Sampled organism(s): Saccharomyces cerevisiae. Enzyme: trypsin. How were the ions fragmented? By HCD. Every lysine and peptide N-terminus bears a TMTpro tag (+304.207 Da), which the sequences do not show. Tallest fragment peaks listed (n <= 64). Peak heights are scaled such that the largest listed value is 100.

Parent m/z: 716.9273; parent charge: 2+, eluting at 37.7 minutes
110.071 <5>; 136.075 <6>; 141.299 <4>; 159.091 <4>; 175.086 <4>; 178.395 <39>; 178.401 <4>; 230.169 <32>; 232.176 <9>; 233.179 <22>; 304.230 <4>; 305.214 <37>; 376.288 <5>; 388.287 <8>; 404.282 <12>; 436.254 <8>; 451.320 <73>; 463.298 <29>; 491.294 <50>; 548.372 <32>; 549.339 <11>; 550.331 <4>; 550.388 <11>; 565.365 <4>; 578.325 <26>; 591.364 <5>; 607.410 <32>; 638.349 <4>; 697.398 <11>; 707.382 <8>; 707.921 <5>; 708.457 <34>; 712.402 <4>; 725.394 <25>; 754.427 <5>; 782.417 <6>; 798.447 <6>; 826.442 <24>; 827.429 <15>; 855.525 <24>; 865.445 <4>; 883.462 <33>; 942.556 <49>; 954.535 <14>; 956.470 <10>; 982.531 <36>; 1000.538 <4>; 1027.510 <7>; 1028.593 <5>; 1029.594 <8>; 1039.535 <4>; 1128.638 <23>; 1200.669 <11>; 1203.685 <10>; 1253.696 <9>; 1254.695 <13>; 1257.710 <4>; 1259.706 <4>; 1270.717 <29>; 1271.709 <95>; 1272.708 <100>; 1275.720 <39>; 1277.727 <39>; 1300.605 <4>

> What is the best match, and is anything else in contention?
1. WSFTGVK, 0.99

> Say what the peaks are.
159.091 -> Imm-W, 305.214 -> intact tag, 451.320 -> y1, 463.298 -> a1, 491.294 -> b1, 550.331 -> a2, 550.388 -> y2, 578.325 -> b2, 607.410 -> y3, 697.398 -> a3, 707.382 -> b3-H2O, 707.921 -> precursor-H2O++, 708.457 -> y4, 725.394 -> b3, 798.447 -> a4, 826.442 -> b4, 855.525 -> y5, 865.445 -> b5-H2O, 883.462 -> b5, 942.556 -> y6, 954.535 -> a6, 982.531 -> b6

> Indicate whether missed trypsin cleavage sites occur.
Count: 0.